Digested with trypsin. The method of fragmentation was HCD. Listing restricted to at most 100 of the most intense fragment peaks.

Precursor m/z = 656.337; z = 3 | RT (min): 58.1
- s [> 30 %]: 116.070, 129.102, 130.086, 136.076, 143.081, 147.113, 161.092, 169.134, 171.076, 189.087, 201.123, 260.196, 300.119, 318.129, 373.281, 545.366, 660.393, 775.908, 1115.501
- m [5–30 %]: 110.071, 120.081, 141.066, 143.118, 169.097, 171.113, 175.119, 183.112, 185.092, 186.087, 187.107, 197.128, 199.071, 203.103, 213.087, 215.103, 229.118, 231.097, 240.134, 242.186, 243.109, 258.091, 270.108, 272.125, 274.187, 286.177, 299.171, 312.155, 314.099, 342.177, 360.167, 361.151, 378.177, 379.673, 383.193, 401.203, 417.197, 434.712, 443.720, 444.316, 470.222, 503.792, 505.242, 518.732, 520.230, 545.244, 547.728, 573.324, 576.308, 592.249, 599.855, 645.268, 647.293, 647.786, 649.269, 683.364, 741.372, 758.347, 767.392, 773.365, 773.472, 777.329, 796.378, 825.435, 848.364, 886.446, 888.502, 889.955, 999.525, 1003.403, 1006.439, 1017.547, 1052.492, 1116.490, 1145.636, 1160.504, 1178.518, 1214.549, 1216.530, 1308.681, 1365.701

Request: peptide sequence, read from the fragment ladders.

Converting the precursor at m/z 656.337 (3+) to neutral mass gives 1965.989 Da.

y series | from C-terminus | start H2O + H+ (19.018):
y1 147.113: +128.095 = K
y2 260.196: +113.083 = L/I
y3 373.281: +113.085 = L/I
y4 444.316: +71.035 = A
y5 545.366: +101.050 = T
y6 660.393: +115.027 = D
y7 773.472: +113.079 = L/I
y8 888.502: +115.030 = D
y9 1017.547: +129.045 = E
y10 1145.636: +128.089 = K
Subtracting the last y ion from MH+: 821.36 = unidentified residues

b ladder as read from the N-terminus, with a proton (1.007) as the base:
b2 189.087: +188.080 = a gap that may be G + M, or S + T (this step gives no order)
b3 318.129: +129.042 = E
b4 417.197: +99.068 = V

Joining the ladders at b 417.197 and y 1145.636: 405.17 = unidentified residues

What the steps support is [188.080 Da]EV[405.17 Da]KEDLDTALLK; they leave the rest open. L stands for leucine or isoleucine, which have the same mass.

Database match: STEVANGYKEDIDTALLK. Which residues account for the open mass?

ST accounts for the 188.080 gap (calc. 188.080).
ANGY accounts for the 405.17 gap (calc. 405.165).
Total: 1965.990 Da calculated, 1965.989 Da from the precursor.

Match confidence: near certain
Assigned peaks: y1 (147.11) | y2 (260.20) | y3 (373.28) | y4 (444.32) | y5 (545.37) | y6 (660.39) | y7 (773.47) | y8 (888.50) | y9 (1017.55) | y10 (1145.64) | y10^2+ (573.32) | y12^2+ (683.36) | y14^2+ (775.91) | y15^2+ (825.44) | y16^2+ (889.96) | b2 (189.09) | b3 (318.13) | b4 (417.20) | y1-H2O (129.10) | y1-NH3 (130.09) | y2-H2O (242.19) | y9-H2O (999.53) | y14-NH3^2+ (767.39) | b2-H2O (171.08) | b3-H2O (300.12) | b5-H2O (470.22) | a2 (161.09) | internal-VA-CO (143.12) | internal-VA (171.11) | internal-AN (186.09) | internal-EV-CO (201.12) | internal-TE-CO (203.10) | internal-TE-H2O (213.09) | internal-EV (229.12) | internal-TE (231.10) | internal-ANG (243.11) | internal-TAL (286.18) | internal-VANG (342.18) | internal-TEVA (401.20) | imm Y (136.08)